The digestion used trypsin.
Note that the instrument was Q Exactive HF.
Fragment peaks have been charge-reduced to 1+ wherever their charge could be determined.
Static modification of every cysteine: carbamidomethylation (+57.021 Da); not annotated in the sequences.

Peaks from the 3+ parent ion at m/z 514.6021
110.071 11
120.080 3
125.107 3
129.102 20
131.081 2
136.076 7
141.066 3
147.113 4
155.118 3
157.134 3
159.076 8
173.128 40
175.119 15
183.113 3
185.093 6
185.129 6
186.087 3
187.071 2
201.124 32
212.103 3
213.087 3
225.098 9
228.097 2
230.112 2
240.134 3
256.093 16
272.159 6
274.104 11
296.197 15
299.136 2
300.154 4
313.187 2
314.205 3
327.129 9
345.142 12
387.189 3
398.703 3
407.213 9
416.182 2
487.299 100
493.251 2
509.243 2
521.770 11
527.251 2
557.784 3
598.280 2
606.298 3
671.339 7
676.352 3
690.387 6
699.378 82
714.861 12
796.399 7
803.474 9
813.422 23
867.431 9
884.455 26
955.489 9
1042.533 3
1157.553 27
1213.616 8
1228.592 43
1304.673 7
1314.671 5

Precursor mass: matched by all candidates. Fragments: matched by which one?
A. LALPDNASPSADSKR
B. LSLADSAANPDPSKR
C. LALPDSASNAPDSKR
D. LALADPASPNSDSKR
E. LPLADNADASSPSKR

B
b and y ions that find a matching peak: 3 for A, 15 for B, 3 for C, 3 for D and 3 for E.

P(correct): 99%
Marked peaks: 131.081 -> internal SA-CO; 141.066 -> internal SA-H2O; 157.134 -> internal LA-CO; 159.076 -> internal SA; 173.128 -> a2; 175.119 -> y1; 183.113 -> b2-H2O; 185.093 -> internal PS; 185.129 -> internal LA; 186.087 -> internal AN; 187.071 -> internal AD; 201.124 -> b2; 212.103 -> internal NP; 213.087 -> internal PD; 230.112 -> internal SAA; 256.093 -> internal ADS-H2O; 272.159 -> internal SLA; 274.104 -> internal ADS; 296.197 -> b3-H2O; 300.154 -> internal LAD; 313.187 -> internal PSK; 314.205 -> b3; 327.129 -> internal NPD; 345.142 -> internal ADSA; 387.189 -> internal SLAD; 398.703 -> y7-NH3++; 407.213 -> y7++; 487.299 -> y4; 521.770 -> y10++; 606.298 -> y12-NH3++; 671.339 -> y13++; 699.378 -> y6; 714.861 -> y14++; 796.399 -> y7-NH3; 813.422 -> y7; 867.431 -> y8-NH3; 884.455 -> y8; 955.489 -> y9; 1042.533 -> y10; 1157.553 -> y11; 1228.592 -> y12